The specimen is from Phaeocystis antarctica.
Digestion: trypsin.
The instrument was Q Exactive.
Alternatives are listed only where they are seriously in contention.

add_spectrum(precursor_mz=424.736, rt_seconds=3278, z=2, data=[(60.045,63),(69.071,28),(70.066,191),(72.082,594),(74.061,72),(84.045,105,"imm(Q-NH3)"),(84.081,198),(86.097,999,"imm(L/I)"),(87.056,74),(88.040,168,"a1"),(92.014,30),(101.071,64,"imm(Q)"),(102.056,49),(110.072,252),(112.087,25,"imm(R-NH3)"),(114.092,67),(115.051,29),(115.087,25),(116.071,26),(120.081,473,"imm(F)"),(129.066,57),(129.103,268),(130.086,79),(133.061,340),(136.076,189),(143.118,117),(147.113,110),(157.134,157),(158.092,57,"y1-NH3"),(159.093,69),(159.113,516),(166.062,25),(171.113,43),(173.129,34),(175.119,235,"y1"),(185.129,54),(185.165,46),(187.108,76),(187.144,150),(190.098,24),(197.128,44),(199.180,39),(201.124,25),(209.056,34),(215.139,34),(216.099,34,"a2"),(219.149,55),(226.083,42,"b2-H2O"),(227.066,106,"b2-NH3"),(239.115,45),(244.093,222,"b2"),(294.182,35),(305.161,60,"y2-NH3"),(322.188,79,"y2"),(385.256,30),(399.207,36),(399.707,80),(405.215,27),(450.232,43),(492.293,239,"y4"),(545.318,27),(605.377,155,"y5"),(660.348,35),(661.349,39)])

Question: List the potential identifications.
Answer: DQLGIFR (0.85); or none of these (0.15)